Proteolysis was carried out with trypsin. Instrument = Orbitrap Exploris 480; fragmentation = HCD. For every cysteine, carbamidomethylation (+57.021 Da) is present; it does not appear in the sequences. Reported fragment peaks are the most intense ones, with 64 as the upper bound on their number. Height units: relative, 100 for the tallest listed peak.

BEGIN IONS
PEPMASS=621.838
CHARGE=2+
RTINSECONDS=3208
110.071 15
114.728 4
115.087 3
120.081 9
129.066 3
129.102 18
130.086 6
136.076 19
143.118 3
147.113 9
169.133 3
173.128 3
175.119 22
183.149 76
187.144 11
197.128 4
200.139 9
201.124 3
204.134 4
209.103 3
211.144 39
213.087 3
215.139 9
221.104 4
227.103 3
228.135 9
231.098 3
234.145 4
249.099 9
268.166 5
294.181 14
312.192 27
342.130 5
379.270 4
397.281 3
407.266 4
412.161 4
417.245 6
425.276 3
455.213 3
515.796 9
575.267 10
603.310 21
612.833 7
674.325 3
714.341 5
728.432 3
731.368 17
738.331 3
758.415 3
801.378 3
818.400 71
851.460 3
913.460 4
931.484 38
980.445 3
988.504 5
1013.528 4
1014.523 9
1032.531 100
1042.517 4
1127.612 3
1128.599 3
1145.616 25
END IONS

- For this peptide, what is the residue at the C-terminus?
  Residue: arginine (R).

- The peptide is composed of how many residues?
  The peptide is 11 residues long.

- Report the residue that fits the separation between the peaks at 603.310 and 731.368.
  The two peaks differ by 128.058; this matches glutamine (Q), residue mass 128.059.

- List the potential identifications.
  PLTLSQGELER (0.99)

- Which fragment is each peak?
  173.128 = int(LS-CO); 175.119 = y1; 183.149 = a2; 187.144 = int(LT-CO); 197.128 = int(LT-H2O); 201.124 = int(LS); 211.144 = b2; 215.139 = int(LT); 294.181 = b3-H2O; 312.192 = b3; 397.281 = a4; 407.266 = b4-H2O; 417.245 = y3; 425.276 = b4; 603.310 = y5; 612.833 = parent-H2O++; 714.341 = y6-NH3; 731.368 = y6; 801.378 = y7-NH3; 818.400 = y7; 931.484 = y8; 1014.523 = y9-H2O; 1032.531 = y9; 1127.612 = y10-H2O; 1128.599 = y10-NH3; 1145.616 = y10

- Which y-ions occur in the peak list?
  y1, y3, y5, y6, y7, y8, y9 and y10.